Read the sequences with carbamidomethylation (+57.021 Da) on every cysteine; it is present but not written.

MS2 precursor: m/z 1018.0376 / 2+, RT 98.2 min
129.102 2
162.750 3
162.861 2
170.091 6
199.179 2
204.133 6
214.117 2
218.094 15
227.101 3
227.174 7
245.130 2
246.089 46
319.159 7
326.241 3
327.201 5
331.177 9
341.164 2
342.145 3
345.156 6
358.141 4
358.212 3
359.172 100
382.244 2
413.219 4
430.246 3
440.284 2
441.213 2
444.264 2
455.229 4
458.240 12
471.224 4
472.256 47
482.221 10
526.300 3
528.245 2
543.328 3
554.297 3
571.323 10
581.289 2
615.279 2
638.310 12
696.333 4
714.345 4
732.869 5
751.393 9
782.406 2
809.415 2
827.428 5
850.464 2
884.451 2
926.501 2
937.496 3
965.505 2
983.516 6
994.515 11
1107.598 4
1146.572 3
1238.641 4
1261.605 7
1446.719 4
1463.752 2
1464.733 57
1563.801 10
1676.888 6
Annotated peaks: 204.133 [y2+] | 319.159 [y3+] | 482.221 [y4+] | 581.289 [y5+] | 638.310 [y6+] | 751.393 [y7+] | 850.464 [y8+] | 937.496 [y9+] | 994.515 [y10+] | 1107.598 [y11+] | 554.297 [y11++] | 1238.641 [y12+] | 1464.733 [y14+] | 732.869 [y14++] | 1563.801 [y15+] | 782.406 [y15++] | 1676.888 [y16+] | 246.089 [b2+] | 359.172 [b3+] | 472.256 [b4+] | 571.323 [b5+] | 129.102 [y1-H2O+] | 1446.719 [y14-H2O+] | 341.164 [b3-H2O+] | 342.145 [b3-NH3+] | 455.229 [b4-NH3+] | 218.094 [a2+] | 331.177 [a3+] | 444.264 [a4+] | 543.328 [a5+] | 199.179 [int II-CO] | 227.101 [int PE] | 227.174 [int II] | 245.130 [int MI] | 326.241 [int IIV] | 358.141 [int PEM] | 358.212 [int MII] | 471.224 [int PEMI] | 528.245 [int PEMIG] | 615.279 [int PEMIGS]
Possible identities:
  NMIIVPEMIGSVIGVYN(deam)GK 0.99
Mods: deamidation on N17
Chemical formula: C91H151N21O27S2
Calculated mass: 2034.0530 Da
Error: +3.8 ppm
Bond coverage: 15 of 18
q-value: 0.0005
Precursor neutral mass: 2034.061 Da
Stretches of unproven order: N1-M2, P6-E7, G18-K19

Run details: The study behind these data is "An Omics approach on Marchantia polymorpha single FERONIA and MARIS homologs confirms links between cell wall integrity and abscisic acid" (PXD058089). Sampled organism(s): Marchantia polymorpha. Recorded for this sample: run type: fraction series; material: thallus with rhizoids; pooled conditions: Tak-1, Tak-2, Mpfer-1, Mpmri-1; extract: strong cation exchange fractionation; fraction: SCX fraction 8. Cleavage enzyme: trypsin. Fragmentation: HCD; instrument: Q Exactive Plus.